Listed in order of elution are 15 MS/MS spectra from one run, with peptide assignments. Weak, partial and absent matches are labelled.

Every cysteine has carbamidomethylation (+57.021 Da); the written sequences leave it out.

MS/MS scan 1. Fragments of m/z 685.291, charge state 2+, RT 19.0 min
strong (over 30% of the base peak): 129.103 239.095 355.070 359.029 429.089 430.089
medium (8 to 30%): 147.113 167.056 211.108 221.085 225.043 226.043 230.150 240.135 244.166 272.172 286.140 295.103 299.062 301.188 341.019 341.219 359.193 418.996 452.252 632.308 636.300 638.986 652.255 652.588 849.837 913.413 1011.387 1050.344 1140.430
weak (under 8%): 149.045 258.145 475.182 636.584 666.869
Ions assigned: y1 +K = 147.113, y3 +PG = 301.188, y6 +PSM(+15.99) = 632.308, y9 +PDS(+79.97) = 1011.387, y10 +E = 1140.430, b2 +TK = 230.150, b3 +E = 359.193, y1-H2O = 129.103, y9-H3PO4 = 913.413, p-H3PO4 2+ = 636.300
Candidate peptides:
- TKEPDS(+79.97)PSM(+15.99)PGK - 0.85

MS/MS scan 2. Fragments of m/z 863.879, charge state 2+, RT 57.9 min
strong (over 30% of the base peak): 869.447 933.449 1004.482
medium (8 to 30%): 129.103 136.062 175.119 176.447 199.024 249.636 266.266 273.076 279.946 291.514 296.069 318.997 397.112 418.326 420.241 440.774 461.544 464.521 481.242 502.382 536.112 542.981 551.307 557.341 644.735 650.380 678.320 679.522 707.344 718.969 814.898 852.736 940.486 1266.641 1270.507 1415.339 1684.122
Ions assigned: y1 +R = 175.119, y9 = 933.449, y10 +A = 1004.482, b3 +NTT(+79.97) = 397.112, y9-CH4SO = 869.447, y10-CH4SO = 940.486, y14-CH4SO = 1266.641, y15-H3PO4 2+ = 707.344, p-H3PO4 2+ = 814.898
Candidate peptides:
- NTT(+79.97)PTGAAPPAGM(+15.99)TSTR - 0.70
- NT(+79.97)TPTGAAPPAGM(+15.99)TSTR - 0.15
- NTTPT(+79.97)GAAPPAGM(+15.99)TSTR - 0.05

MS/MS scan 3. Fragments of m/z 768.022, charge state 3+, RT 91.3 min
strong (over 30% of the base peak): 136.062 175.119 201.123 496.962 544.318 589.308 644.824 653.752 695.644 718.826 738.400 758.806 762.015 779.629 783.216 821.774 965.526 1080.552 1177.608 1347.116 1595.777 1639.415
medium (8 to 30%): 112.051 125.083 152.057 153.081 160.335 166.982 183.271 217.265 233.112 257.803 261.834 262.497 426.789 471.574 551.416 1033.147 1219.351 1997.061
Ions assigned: y1 +R = 175.119, y5 = 544.318, y7 +GH = 738.400, y9 +VQ = 965.526, y10 +D = 1080.552, y11 +P = 1177.608, y11 2+ = 589.308, y12-H2O 2+ = 644.824, p-H2O 3+ = 762.015
Candidate peptides:
- QSLS(+79.97)SADNLEPDVQGHQVAAR - 0.40
- QSLSS(+79.97)ADNLEPDVQGHQVAAR - 0.30
- QS(+79.97)LSSADNLEPDVQGHQVAAR - 0.20

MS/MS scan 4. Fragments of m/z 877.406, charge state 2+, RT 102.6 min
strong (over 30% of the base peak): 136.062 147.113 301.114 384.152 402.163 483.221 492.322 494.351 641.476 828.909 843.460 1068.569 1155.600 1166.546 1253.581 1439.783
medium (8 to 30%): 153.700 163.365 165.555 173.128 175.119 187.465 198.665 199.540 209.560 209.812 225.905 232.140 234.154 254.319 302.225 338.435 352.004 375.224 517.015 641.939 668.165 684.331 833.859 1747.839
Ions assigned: y1 +K = 147.113, y3 +EV = 375.224, y10 = 1166.546, y11 +S = 1253.581, b3 +DGQ = 301.114, b4 +T = 402.163, y8-H3PO4 = 843.460, y10-H3PO4 = 1068.569, y11-H3PO4 = 1155.600, b4-H2O = 384.152, b5-H2O = 483.221
Candidate peptides:
- DGQTVSPQSAT(+79.97)NLEVK - 0.50
- DGQTVSPQS(+79.97)ATNLEVK - 0.40

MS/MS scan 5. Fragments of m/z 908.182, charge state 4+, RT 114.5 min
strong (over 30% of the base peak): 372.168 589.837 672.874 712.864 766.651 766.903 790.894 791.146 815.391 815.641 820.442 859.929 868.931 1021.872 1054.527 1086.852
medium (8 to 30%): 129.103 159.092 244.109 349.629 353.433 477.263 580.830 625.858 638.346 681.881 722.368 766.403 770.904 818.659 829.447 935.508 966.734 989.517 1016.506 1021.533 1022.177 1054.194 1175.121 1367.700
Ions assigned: y8 2+ = 477.263, y10 2+ +PK = 589.837, y29 3+ = 1086.852, y29 4+ = 815.391, b2 +WG = 244.109, b3 +Q = 372.168, y8-H2O = 935.508, y10-H2O 2+ = 580.830, y12-H3PO4 2+ = 672.874, y12-H2O 2+ = 712.864, y15-H3PO4 2+ = 868.931, imm(W) = 159.092, y29 4+ 13C = 815.641
Candidate peptides:
- WGQPPSPTPVPRPPDADPNT(+79.97)PS(+79.97)PKPLEGRPER - 0.50

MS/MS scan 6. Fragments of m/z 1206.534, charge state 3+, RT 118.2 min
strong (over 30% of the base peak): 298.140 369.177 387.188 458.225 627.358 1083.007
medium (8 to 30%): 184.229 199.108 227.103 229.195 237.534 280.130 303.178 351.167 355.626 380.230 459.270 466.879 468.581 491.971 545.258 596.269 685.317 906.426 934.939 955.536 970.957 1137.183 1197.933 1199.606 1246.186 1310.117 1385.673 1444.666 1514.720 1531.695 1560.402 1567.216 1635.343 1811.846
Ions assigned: y2 +QR = 303.178, y4 +GV = 459.270, y6 +PA = 627.358, y9 +EAK = 955.536, y11 +ED = 1199.606, y13 +GE = 1385.673, y14 +E = 1514.720, y17 +PEA = 1811.846, y17 2+ = 906.426, y18 2+ +G = 934.939, y21 2+ +PQA = 1083.007, y25 2+ = 1310.117, b4 = 387.188, b5 +A = 458.225, b6 +S = 545.258, y28-H3PO4 2+ = 1444.666, y30-H3PO4 2+ = 1531.695, y31-H3PO4 2+ = 1567.216, b3-H2O = 298.140, b4-H2O = 369.177, b8-H2O = 685.317, internal EP-CO = 199.108, internal EP = 227.103
Candidate peptides:
- (+42.01)-ATTAASSAS(+79.97)EPEVEPQAGPEAEGEEDEAKPAGVQR - 0.75
- (+42.01)-ATTAASS(+79.97)ASEPEVEPQAGPEAEGEEDEAKPAGVQR - 0.15

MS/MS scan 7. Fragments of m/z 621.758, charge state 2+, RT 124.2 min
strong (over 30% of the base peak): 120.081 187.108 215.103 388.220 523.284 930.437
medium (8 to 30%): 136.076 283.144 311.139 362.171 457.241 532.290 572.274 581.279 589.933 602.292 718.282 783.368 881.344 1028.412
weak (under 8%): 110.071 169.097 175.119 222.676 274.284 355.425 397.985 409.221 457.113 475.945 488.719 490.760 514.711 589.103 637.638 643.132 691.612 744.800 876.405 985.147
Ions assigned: y4 = 388.220, y6 +YS(+79.97) = 718.282, y7 +Y = 881.344, y8 +F = 1028.412, y8 2+ = 514.711, b2 +DV = 215.103, b3 +F = 362.171, y5-H3PO4 = 457.241, y7-H3PO4 = 783.368, y8-H3PO4 = 930.437, a2 = 187.108, internal FY-CO = 283.144, internal FY = 311.139, imm(F) = 120.081, imm(Y) = 136.076
Candidate peptides:
- DVFYYS(+79.97)PSGK - 0.99

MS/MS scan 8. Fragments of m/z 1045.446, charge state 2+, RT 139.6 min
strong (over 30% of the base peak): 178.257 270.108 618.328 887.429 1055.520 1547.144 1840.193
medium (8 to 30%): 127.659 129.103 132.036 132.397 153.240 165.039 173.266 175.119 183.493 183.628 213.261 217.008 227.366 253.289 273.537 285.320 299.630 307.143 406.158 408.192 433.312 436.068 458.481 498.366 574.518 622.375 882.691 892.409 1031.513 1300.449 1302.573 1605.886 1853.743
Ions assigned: y2 +CK = 307.143, y3 +T = 408.192, y5 +PL = 618.328, y8 +PGD = 887.429, y10 +PA = 1055.520, y1-H2O = 129.103, internal PGD = 270.108
Candidate peptides:
- SDPEGGDS(+79.97)PLPAPGDPLTCK - 0.85

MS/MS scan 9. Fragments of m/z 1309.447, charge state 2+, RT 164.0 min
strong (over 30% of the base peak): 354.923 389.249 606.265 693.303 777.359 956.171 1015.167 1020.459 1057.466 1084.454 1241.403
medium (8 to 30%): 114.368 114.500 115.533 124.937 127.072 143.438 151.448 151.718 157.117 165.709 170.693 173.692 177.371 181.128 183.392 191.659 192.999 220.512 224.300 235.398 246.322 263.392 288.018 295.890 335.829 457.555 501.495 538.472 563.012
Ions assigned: y5 = 606.265, y6 +S = 693.303, y9 +PFM(+15.99) = 1084.454, y9-CH4SO = 1020.459
Candidate peptides:
- GVDFES(+79.97)DEDDDDDPFM(+15.99)SSSCPR - 0.60

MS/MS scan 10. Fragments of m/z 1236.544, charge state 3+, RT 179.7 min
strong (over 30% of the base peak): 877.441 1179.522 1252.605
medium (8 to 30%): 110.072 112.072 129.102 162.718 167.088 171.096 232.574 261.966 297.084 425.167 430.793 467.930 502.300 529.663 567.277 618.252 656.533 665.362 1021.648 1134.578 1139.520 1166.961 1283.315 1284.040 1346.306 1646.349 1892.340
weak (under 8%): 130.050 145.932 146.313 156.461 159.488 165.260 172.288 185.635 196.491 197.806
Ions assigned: y4 = 502.300, y5 +Y = 665.362, y7 +PD = 877.441, y10 +GTV = 1134.578, b10 = 1139.520, b11 +L = 1252.605, y1-H2O = 129.102, y22-H3PO4 2+ = 1179.522, internal PPDD = 425.167, internal PDYNQ = 618.252, imm(H) = 110.072
Candidate peptides:
- GTSVM(+15.99)VTHYFLPPDDAVQS(+79.97)DDDSGTVPDYNQLK - 0.35
- GTSVM(+15.99)VTHYFLPPDDAVQSDDDS(+79.97)GTVPDYNQLK - 0.25

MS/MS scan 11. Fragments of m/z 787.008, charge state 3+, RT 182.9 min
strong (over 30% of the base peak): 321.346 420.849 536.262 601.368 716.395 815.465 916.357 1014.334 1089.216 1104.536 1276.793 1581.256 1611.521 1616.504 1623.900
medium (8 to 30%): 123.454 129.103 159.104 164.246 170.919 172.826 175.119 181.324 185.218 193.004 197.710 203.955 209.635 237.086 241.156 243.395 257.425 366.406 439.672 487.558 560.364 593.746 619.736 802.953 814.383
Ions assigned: y1 +R = 175.119, y5 = 601.368, y6 +D = 716.395, y7 +V = 815.465, y9 +CE = 1104.536, b8 = 1014.334, b8-H3PO4 = 916.357, b10-NH3 2+ = 619.736
Candidate peptides:
- S(+79.97)NDRNSMEIQCEVDALLER - 0.60
- SNDRNS(+79.97)MEIQCEVDALLER - 0.30

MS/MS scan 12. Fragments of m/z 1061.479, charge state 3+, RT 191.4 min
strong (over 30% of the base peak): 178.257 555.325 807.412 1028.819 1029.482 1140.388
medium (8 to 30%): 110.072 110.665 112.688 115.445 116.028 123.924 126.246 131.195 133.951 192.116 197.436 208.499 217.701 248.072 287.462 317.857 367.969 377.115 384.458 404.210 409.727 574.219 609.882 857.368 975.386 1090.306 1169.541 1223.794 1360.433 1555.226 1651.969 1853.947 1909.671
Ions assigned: y5 = 555.325, y7 +HD = 807.412, y7 2+ = 404.210, b2 +SC = 248.072, b3 +E = 377.115, p-H3PO4 3+ = 1028.819, imm(H) = 110.072
Candidate peptides:
- SCEEPLT(+79.97)PPPHS(+79.97)PTSMLQLIHDPVSPR - 0.25
- SCEEPLTPPPHS(+79.97)PTS(+79.97)MLQLIHDPVSPR - 0.15
- SCEEPLT(+79.97)PPPHSPTS(+79.97)MLQLIHDPVSPR - 0.05
- SCEEPLTPPPHS(+79.97)PT(+79.97)SMLQLIHDPVSPR - 0.05

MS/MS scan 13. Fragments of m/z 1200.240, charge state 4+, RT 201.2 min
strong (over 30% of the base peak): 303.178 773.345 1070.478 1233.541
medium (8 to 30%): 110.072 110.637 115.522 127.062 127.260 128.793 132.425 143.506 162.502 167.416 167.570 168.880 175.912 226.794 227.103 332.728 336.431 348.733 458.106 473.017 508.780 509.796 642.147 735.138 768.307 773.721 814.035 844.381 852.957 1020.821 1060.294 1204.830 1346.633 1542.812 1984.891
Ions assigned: y2 +QR = 303.178, y6 = 773.345, y7 +A = 844.381, y9 +PE = 1070.478, y10 +Y = 1233.541, y11 +I = 1346.633, imm(H) = 110.072
Candidate peptides:
- DNECDS(+79.97)DAENEQNHDPNVEEFLQQQDTAVIYPEAPEEDQR - 0.40
- DNECDSDAENEQNHDPNVEEFLQQQDT(+79.97)AVIYPEAPEEDQR - 0.20

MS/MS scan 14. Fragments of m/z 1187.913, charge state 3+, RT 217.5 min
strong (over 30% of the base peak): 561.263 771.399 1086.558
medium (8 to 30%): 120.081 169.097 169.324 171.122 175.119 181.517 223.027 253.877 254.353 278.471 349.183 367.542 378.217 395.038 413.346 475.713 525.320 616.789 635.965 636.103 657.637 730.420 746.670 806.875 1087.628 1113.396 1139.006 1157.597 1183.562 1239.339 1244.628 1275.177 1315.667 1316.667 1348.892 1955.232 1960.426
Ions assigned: y1 +R = 175.119, y3 +SS = 349.183, y5 +PD = 561.263, y7 +PI = 771.399, y10 +PAF = 1086.558, y11 +A = 1157.597, y12 +S = 1244.628, y13 +A = 1315.667, b12-H2O = 1183.562, internal AP = 169.097, imm(F) = 120.081, y13 13C = 1316.667
Candidate peptides:
- LNTDATAEGLNTVAPVS(+79.97)PSQSLASAPAFPIPDSSR - 0.15
- LNTDAT(+79.97)AEGLNTVAPVSPSQSLASAPAFPIPDSSR - 0.15
- LNT(+79.97)DATAEGLNTVAPVSPSQSLASAPAFPIPDSSR - 0.10
- LNTDATAEGLNTVAPVSPSQS(+79.97)LASAPAFPIPDSSR - 0.05

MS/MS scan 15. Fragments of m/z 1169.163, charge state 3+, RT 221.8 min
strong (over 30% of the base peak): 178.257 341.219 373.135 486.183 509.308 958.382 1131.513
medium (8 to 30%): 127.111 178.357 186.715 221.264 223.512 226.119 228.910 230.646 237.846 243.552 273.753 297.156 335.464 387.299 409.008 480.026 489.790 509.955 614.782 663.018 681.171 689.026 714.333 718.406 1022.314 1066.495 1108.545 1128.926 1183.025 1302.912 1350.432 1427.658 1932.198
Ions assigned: y3 +PPK = 341.219, y5 +PA = 509.308, y10 = 1131.513, y13 +PQA = 1427.658, y13 2+ = 714.333, b4 = 486.183, internal PQA = 297.156, internal EQD = 373.135
Candidate peptides:
- (+42.01)-AEQDVENELLDYDEDEEPQAPQEST(+79.97)PAPPK - 0.35
- (+42.01)-AEQDVENELLDYDEDEEPQAPQES(+79.97)TPAPPK - 0.20

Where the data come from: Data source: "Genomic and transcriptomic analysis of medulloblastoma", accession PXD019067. The sample was prepared from Mus musculus. Primary cerebellar neural progenitor cells, trypsin digestion, phosphopeptide analysis; nano-LC (EASY-nLC 1200, PepMap C18, 260 min gradient) on Orbitrap Fusion Lumos, data-dependent HCD MS/MS, label-free; PEAKS Studio 8.5. Sample conditions: material: cerebellar neural progenitor cells (primary culture); extract: phosphopeptides. The proteins had been digested by trypsin.